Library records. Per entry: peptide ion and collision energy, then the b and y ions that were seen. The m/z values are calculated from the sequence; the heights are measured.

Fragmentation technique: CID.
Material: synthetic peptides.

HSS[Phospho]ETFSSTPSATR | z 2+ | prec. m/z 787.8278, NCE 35
225.098 6 b(2)
276.167 55 y(2)
347.204 3 y(3)
360.188 1 y(7)^2
392.097 2 b(3)
403.704 1 y(8)^2
434.236 2 y(4)
472.163 2 b(8)^2
477.238 6 y(9)^2
521.139 5 b(4)
522.687 1 b(9)^2
527.762 3 y(10)^2
531.289 47 y(5)
571.214 2 b(10)^2
614.730 2 b(11)^2
622.187 4 b(5)
632.336 18 y(6)
650.248 1 b(12)^2
700.772 3 b(13)^2
719.368 19 y(7)
769.255 100 b(6)
806.400 35 y(8)
856.287 6 b(7)
943.319 2 b(8)
953.469 21 y(9)
1044.367 3 b(9)
1054.516 21 y(10)
1183.559 18 y(11)
1299.489 2 b(12)
1350.557 11 y(12)
1437.589 2 y(13)

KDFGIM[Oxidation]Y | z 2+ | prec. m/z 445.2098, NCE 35
182.081 47 y(1)
244.129 3 b(2)
329.117 83 y(2)
354.673 41 b(6)^2
391.198 8 b(3)
499.222 7 y(4)
561.303 90 b(5)
646.291 5 y(5)
708.339 100 b(6)

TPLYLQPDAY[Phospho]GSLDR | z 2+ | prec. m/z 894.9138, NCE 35
312.192 3 b(3)
403.230 1 y(3)
475.255 7 b(4)
490.262 1 y(4)
547.283 3 y(5)
588.339 10 b(5)
601.248 1 y(10)^2
716.398 21 b(6)
739.322 3 y(12)^2
790.313 3 y(6)
795.864 4 y(13)^2
813.451 2 b(7)
844.390 9 y(14)^2
861.350 22 y(7)
928.477 3 b(8)
976.377 4 y(8)
999.515 1 b(9)
1073.430 100 y(9)
1201.489 2 y(10)
1242.544 1 b(10)
1314.573 17 y(11)
1477.636 5 y(12)
1614.709 2 b(14)

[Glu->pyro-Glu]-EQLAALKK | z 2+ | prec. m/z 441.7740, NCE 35
147.113 13 y(1)
240.098 44 b(2)
275.208 22 y(2)
322.229 15 y(6)^2
353.182 100 b(3)
388.292 44 y(3)
424.219 75 b(4)
459.329 87 y(4)
495.256 61 b(5)
530.366 95 y(5)
608.340 12 b(6)
643.450 40 y(6)

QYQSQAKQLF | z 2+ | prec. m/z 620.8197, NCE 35
279.170 12 y(2)
292.129 6 b(2)
407.229 6 y(3)
417.709 6 b(7)^2
420.188 8 b(3)
475.259 4 y(8)^2
481.738 18 b(8)^2
507.220 8 b(4)
535.324 22 y(4)
538.280 100 b(9)^2
556.790 4 y(9)^2
606.361 16 y(5)
635.278 4 b(5)
706.315 13 b(6)
734.420 4 y(6)
821.452 17 y(7)
834.410 11 b(7)
949.510 8 y(8)
962.469 18 b(8)
1075.553 4 b(9)

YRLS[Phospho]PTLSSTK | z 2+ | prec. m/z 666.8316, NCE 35
248.160 4 y(2)
320.172 13 b(2)
335.193 18 y(3)
367.208 2 y(7)^2
422.225 27 y(4)
433.256 10 b(3)
450.707 4 y(8)^2
456.223 1 b(7)^2
507.249 2 y(9)^2
535.309 12 y(5)
543.255 3 b(9)^2
585.300 3 y(10)^2
593.779 2 b(10)^2
600.254 32 b(4)
636.356 3 y(6)
697.307 2 b(5)
733.409 100 y(7)
900.407 10 y(8)
911.439 6 b(7)
998.471 2 b(8)
1013.491 7 y(9)
1186.550 2 b(10)

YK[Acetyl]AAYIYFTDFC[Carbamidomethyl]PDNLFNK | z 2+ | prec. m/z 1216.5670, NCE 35
405.213 10 b(3)
408.224 8 y(3)
476.250 10 b(4)
521.308 5 y(4)
582.292 5 b(9)^2
635.351 11 y(5)
639.314 17 b(5)
750.378 2 y(6)
752.398 37 b(6)
847.431 77 y(7)
897.414 3 y(14)^2
899.395 7 b(14)^2
915.461 23 b(7)
1007.461 54 y(8)
1012.959 1 b(16)^2
1014.464 2 y(16)^2
1049.983 4 y(17)^2
1062.530 23 b(8)
1135.035 2 y(18)^2
1143.514 1 b(18)^2
1154.530 38 y(9)
1163.577 17 b(9)
1269.557 50 y(10)
1278.604 13 b(10)
1370.604 60 y(11)
1425.672 17 b(11)
1517.673 71 y(12)
1585.703 26 b(12)
1680.736 100 y(13)
1682.756 25 b(13)
1793.820 30 y(14)
1797.783 3 b(14)
1911.826 3 b(15)
1956.884 17 y(15)

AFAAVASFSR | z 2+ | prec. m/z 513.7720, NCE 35
175.119 2 y(1)
219.113 15 b(2)
262.151 9 y(2)
290.150 20 b(3)
333.682 6 y(6)^2
361.187 28 b(4)
404.719 5 y(8)^2
409.219 19 y(3)
460.255 54 b(5)
478.253 3 y(9)^2
496.251 49 y(4)
531.293 27 b(6)
567.289 100 y(5)
618.325 13 b(7)
666.357 46 y(6)
737.394 25 y(7)
765.393 6 b(8)
808.431 36 y(8)
852.425 3 b(9)

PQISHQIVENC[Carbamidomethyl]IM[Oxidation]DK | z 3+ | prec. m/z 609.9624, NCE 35
226.119 20 b(2)
262.140 6 y(2)
282.150 3 b(5)^2
339.203 5 b(3)
341.649 2 y(5)^2
346.180 100 b(6)^2
398.670 4 y(6)^2
402.722 73 b(7)^2
409.175 13 y(3)
426.235 1 b(4)
452.256 32 b(8)^2
463.191 3 y(7)^2
512.726 10 y(8)^2
516.777 35 b(9)^2
522.259 18 y(4)
563.294 27 b(5)
569.268 4 y(9)^2
573.799 11 b(10)^2
633.297 7 y(10)^2
653.814 16 b(11)^2
682.290 17 y(5)
691.352 18 b(6)
701.826 9 y(11)^2
710.356 6 b(12)^2
745.342 11 y(12)^2
783.874 9 b(13)^2
796.333 43 y(6)
801.884 71 y(13)^2
804.436 21 b(7)
841.387 12 b(14)^2
865.914 12 y(14)^2
903.505 12 b(8)
925.375 70 y(7)
1024.444 58 y(8)
1032.547 4 b(9)
1137.528 17 y(9)
1146.590 1 b(10)